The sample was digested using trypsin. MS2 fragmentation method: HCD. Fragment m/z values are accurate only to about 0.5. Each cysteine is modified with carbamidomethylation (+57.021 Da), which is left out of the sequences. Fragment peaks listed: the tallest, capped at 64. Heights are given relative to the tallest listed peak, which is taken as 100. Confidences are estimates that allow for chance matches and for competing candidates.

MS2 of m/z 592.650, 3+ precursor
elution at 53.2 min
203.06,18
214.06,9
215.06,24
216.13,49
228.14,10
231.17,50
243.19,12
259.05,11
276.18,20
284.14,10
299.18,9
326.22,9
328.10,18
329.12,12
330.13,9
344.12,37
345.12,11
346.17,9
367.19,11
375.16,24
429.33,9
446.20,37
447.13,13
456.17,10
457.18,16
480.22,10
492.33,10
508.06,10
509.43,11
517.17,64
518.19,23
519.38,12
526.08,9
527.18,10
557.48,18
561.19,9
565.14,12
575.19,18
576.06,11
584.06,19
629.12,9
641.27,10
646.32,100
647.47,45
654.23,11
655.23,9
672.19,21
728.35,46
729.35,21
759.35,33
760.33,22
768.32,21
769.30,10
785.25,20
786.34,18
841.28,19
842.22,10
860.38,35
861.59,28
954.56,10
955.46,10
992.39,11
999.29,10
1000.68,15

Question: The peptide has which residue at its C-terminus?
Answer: Arginine, i.e. R.

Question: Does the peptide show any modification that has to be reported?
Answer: No reportable modification.

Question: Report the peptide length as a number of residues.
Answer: The peptide is 16 residues long.

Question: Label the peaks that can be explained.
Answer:
276.18 y2 +TR
375.16 y3 +V
446.20 y4 +A
517.17 y5 +A
646.32 y6 +E
759.35 y7 +I
860.38 y8 +T
216.13 b2 +TN
672.19 b6
785.25 b7 +L
509.43 b9++ +MT
527.18 b5-NH3
654.23 b6-H2O
768.32 b7-NH3
259.05 y2-NH3 or y5++
447.13 y4 M+1
518.19 y5 M+1
647.47 y6 M+1
769.30 b7-NH3 M+1

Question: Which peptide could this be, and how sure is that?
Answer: TNINTQLMTIEAAVTR (confident)

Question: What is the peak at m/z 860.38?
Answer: Peak at m/z 860.38, assigned y8: the last 8 residues (TIEAAVTR), charge 1+.

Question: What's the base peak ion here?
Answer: You are looking at y6 at m/z 646.32, which corresponds to the last 6 residues (EAAVTR), charge 1+.

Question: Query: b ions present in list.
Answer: b2, b6, b7 and b9.